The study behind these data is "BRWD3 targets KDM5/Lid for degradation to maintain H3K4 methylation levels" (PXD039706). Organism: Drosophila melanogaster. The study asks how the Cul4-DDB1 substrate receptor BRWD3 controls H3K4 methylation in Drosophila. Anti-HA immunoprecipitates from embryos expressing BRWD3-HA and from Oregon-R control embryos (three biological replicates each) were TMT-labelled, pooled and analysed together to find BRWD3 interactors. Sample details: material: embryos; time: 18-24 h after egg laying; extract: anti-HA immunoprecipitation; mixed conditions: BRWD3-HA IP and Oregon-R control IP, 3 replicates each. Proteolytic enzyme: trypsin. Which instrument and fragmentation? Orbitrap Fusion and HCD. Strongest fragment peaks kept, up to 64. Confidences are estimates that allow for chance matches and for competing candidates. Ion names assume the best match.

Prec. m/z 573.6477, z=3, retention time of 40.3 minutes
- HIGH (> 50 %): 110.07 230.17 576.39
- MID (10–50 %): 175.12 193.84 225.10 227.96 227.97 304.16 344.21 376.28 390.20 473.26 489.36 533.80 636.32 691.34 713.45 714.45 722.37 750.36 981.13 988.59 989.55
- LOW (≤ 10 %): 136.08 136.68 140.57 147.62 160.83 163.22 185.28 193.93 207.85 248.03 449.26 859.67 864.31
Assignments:
immonium H: 110.07
immonium Y: 136.08
internal HS: 225.10
cleaved tag: 230.17
b1: 344.21
y1: 376.28
b2: 473.26
y2: 489.36
y7-NH3++: 533.80
y3: 576.39
b3: 636.32
y4: 713.45
a4: 722.37
b4: 750.36
Candidate: (+229.16)-NEYNQQHSLK(+229.16), secure
Modifications: a TMT 6/10/11-plex tag on the N-terminus and a TMT 6/10/11-plex tag on K10
Formula: C69[13C]8H121N19[15N]2O23
Monoisotopic mass: 1717.9153 Da
Precursor mass error: +3.5 ppm
Explained intensity: 62%
Cleavages seen: 8 of 9
Protein match: Nuclear distribution protein nudE homolog (nudE, Q9VT70)
Position in protein: 246-255
Organism: Drosophila melanogaster
Observed mass: 1717.921 Da
Residues whose order the peaks leave open: none